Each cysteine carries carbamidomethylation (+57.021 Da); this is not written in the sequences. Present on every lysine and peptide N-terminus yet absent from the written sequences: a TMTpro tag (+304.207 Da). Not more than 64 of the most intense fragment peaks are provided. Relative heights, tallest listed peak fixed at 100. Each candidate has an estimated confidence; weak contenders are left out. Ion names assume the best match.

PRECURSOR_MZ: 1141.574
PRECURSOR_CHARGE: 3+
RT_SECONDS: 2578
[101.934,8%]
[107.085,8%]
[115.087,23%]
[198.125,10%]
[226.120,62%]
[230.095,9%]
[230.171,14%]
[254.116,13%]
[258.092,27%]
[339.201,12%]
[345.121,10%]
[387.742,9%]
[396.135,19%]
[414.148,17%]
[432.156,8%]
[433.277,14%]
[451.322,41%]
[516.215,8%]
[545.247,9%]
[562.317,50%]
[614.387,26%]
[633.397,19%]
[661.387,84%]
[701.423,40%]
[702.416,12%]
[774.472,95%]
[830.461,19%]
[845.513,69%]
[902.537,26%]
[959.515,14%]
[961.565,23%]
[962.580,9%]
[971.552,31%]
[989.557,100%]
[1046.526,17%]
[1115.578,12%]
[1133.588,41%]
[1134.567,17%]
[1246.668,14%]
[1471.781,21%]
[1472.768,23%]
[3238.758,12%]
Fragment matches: 451.322 [y1]; 614.387 [y2]; 701.423 [y3]; 830.461 [y4]; 959.515 [y5]; 1046.526 [y6]; 1133.588 [y7]; 1246.668 [y8]; 1471.781 [y10]; 433.277 [b1]; 562.317 [b2]; 661.387 [b3]; 774.472 [b4]; 845.513 [b5]; 902.537 [b6]; 989.557 [b7]; 1115.578 [y7-H2O]; 971.552 [b7-H2O]; 633.397 [a3]; 961.565 [a7]; 198.125 [internal PQ-CO]; 226.120 [internal PQ]; 230.095 [internal PC-CO]; 258.092 [internal PC]; 432.156 [internal SPCS]
Interpretation: QEVIAGSPCSSLMEGTPQISSEESYK
Probability: 99%
Modified residues: only the fixed ones | Calculated mass: 3421.6878 Da | Backbone bonds with an ion: 16 of 25 | From protein: Ankyrin-2 (Ank2, Q8C8R3) | Location: 2170-2195 | Organism: Mus musculus | Measured neutral mass: 3421.700 Da

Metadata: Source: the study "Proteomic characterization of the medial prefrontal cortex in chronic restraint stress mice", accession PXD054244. Taxon: Mus musculus. Sample details: material: medial prefrontal cortex. Enzyme used for proteolysis: trypsin. Instrument of acquisition: Orbitrap Fusion Lumos.